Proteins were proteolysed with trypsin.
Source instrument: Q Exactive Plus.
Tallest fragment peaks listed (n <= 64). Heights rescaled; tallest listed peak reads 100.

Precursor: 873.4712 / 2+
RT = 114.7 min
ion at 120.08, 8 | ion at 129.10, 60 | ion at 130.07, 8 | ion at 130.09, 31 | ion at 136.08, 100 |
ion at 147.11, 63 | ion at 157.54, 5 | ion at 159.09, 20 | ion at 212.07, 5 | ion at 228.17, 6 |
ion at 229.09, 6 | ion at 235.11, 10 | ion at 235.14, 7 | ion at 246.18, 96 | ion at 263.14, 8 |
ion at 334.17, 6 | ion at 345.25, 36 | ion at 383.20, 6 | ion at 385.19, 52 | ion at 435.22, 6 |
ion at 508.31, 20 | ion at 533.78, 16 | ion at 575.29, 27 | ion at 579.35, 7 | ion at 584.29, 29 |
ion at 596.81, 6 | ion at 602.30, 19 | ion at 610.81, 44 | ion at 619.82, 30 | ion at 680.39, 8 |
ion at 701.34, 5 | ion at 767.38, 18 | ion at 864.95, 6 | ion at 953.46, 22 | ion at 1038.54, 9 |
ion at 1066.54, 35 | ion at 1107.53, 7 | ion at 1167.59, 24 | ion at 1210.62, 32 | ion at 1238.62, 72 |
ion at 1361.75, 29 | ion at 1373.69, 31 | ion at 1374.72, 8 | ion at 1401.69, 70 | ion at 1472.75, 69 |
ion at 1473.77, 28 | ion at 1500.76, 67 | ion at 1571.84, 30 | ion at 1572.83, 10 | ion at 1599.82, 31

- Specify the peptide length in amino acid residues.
  It contains 15 residues.

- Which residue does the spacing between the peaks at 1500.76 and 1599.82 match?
  The match is valine (V): gap 99.06, residue mass 99.07.

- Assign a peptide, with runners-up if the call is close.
  NNRPPSTWLTAYVVK [99%]

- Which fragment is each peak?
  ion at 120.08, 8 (n/a) | ion at 129.10, 60 (y1-H2O) | ion at 130.07, 8 (n/a) | ion at 130.09, 31 (y1-NH3) | ion at 136.08, 100 (immonium Y) |
ion at 147.11, 63 (y1) | ion at 157.54, 5 (n/a) | ion at 159.09, 20 (immonium W) | ion at 212.07, 5 (b2-NH3) | ion at 228.17, 6 (y2-H2O) |
ion at 229.09, 6 (b2) | ion at 235.11, 10 (AY internal) | ion at 235.14, 7 (YV-CO internal) | ion at 246.18, 96 (y2) | ion at 263.14, 8 (YV internal) |
ion at 334.17, 6 (AYV internal) | ion at 345.25, 36 (y3) | ion at 383.20, 6 (n/a) | ion at 385.19, 52 (b3) | ion at 435.22, 6 (TAYV internal) |
ion at 508.31, 20 (y4) | ion at 533.78, 16 (b9++) | ion at 575.29, 27 (b10-H2O++) | ion at 579.35, 7 (y5) | ion at 584.29, 29 (b10++) |
ion at 596.81, 6 (n/a) | ion at 602.30, 19 (n/a) | ion at 610.81, 44 (b11-H2O++) | ion at 619.82, 30 (b11++) | ion at 680.39, 8 (y6) |
ion at 701.34, 5 (b12++) | ion at 767.38, 18 (b7) | ion at 864.95, 6 (precursor-NH3++) | ion at 953.46, 22 (b8) | ion at 1038.54, 9 (a9) |
ion at 1066.54, 35 (b9) | ion at 1107.53, 7 (n/a) | ion at 1167.59, 24 (b10) | ion at 1210.62, 32 (a11) | ion at 1238.62, 72 (b11) |
ion at 1361.75, 29 (y12) | ion at 1373.69, 31 (a12) | ion at 1374.72, 8 (n/a) | ion at 1401.69, 70 (b12) | ion at 1472.75, 69 (n/a) |
ion at 1473.77, 28 (n/a) | ion at 1500.76, 67 (b13) | ion at 1571.84, 30 (n/a) | ion at 1572.83, 10 (n/a) | ion at 1599.82, 31 (b14)

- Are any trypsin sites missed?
  No missed sites.

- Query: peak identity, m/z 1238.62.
  The signal at m/z 1238.62 corresponds to b11, namely the first 11 residues (NNRPPSTWLTA), charge 1+.

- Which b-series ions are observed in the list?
  b2, b3, b7, b8, b9, b10, b11, b12, b13 and b14.